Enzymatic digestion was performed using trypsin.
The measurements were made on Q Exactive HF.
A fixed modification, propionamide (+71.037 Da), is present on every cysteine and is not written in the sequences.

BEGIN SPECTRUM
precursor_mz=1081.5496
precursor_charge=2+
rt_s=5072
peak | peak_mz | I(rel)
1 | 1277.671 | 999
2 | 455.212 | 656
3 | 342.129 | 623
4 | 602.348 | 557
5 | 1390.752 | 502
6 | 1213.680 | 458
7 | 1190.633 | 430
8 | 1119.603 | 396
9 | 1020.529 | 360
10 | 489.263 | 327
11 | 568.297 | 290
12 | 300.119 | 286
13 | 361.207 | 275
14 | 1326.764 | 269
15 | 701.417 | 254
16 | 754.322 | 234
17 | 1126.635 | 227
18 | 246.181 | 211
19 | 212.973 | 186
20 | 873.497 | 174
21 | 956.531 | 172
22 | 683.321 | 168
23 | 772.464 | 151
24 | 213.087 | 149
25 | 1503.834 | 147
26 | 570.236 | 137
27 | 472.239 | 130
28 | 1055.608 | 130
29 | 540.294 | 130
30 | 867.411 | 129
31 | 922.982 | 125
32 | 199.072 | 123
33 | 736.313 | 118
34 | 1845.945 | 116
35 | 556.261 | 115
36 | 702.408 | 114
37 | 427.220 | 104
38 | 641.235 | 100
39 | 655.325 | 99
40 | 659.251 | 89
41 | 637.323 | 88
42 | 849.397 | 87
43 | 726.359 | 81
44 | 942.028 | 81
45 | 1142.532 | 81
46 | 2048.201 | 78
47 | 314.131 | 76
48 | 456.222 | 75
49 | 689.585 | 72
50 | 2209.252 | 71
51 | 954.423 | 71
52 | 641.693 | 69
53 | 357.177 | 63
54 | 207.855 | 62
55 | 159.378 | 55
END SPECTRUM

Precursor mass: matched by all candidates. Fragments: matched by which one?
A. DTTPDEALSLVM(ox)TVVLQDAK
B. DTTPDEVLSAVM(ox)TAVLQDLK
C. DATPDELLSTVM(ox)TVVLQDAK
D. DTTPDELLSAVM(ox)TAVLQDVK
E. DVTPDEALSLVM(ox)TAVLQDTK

Final answer: D, DTTPDELLSAVM(ox)TAVLQDVK.

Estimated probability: 0.99
Ions assigned: {"199.072": "b(2)-H2O", "213.087": "PD internal", "246.181": "y(2)", "300.119": "b(3)-H2O", "314.131": "TPD internal", "342.129": "PDE internal", "357.177": "LQD internal", "361.207": "y(3)", "455.212": "PDEL internal", "472.239": "y(4)-NH3", "489.263": "y(4)", "568.297": "PDELL internal", "602.348": "y(5)", "641.235": "b(6)-H2O", "655.325": "PDELLS internal", "659.251": "b(6)", "701.417": "y(6)", "754.322": "b(7)-H2O", "772.464": "y(7)", "867.411": "b(8)-H2O", "873.497": "y(8)", "922.982": "y(17)^2", "954.423": "b(9)-H2O", "956.531": "y(9)-CH4SO", "1020.529": "y(9)", "1055.608": "y(10)-CH4SO", "1119.603": "y(10)", "1126.635": "y(11)-CH4SO", "1190.633": "y(11)", "1213.680": "y(12)-CH4SO", "1277.671": "y(12)", "1326.764": "y(13)-CH4SO", "1390.752": "y(13)", "1503.834": "y(14)"}